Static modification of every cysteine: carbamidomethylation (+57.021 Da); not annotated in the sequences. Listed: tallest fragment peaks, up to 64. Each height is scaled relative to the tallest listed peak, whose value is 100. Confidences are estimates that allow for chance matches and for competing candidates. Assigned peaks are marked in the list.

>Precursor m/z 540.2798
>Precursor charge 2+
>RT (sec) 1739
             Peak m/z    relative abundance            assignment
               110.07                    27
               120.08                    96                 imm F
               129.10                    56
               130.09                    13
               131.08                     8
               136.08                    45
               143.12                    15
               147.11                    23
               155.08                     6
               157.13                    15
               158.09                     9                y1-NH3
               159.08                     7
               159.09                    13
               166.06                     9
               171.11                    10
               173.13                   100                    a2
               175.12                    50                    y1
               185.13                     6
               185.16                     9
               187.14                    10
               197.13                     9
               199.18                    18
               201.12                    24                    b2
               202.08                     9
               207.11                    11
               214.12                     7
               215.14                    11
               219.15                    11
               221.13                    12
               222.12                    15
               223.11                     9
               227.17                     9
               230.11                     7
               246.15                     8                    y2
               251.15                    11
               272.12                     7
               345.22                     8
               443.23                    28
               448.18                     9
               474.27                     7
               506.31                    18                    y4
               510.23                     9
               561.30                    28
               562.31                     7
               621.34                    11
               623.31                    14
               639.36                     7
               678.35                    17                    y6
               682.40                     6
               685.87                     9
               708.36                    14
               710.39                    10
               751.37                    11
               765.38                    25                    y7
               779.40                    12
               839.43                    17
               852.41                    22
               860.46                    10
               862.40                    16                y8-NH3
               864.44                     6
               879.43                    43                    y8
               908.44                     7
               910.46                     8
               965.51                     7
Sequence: SLNSGDFLAR (confident, 99%)
Chemical formula: C46H74N14O16
Monoisotopic mass: 1078.5407 Da
Precursor mass error: +4.0 ppm
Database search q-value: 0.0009
Neutral mass: 1078.545 Da

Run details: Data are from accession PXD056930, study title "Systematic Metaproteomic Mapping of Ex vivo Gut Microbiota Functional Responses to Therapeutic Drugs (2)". Experimental condition: organism: human gut metagenome; material: feces (ex vivo cultured gut microbiota). Enzyme: trypsin. Mass spectrometer: Orbitrap Exploris 480. Fragmentation method: HCD.